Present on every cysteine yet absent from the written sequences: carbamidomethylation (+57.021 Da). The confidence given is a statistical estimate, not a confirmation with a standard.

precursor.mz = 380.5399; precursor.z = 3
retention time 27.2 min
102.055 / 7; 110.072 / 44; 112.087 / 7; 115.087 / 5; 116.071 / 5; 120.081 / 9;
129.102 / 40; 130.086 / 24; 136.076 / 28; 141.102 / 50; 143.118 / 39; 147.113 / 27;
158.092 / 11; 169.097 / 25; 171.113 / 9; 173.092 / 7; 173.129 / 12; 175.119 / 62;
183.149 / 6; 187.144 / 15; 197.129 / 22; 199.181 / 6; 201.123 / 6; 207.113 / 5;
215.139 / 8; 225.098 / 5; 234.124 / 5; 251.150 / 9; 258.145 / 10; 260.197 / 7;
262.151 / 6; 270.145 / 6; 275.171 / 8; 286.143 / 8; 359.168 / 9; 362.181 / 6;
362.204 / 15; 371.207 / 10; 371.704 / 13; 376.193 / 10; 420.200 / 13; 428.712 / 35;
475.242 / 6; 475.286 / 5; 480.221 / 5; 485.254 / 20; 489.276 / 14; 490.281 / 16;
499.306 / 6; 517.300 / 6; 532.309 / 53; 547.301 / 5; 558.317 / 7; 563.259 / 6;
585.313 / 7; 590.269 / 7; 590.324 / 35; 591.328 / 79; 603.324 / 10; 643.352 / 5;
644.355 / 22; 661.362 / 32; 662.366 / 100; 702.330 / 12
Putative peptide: GLIHSDRWR
Match confidence: secure
Molecular formula: C50H78N18O13
Mass error: -1.5 ppm
Share of listed intensity explained: 26%
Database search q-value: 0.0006
Neutral mass: 1138.598 Da
Annotated peaks:
y1 175.119
y3 517.300
y6(2+) 428.712
y6(3+) 286.143
y7(2+) 485.254
b2 171.113
y1-NH3 158.092
y5-NH3 702.330
y6-NH3(2+) 420.200
b5-H2O 490.281
a2 143.118
int SDR 359.168
Imm-H 110.072
Imm-R-NH3 112.087

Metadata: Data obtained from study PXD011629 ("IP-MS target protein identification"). The digesting enzyme was trypsin. Note that fragmentation was by HCD.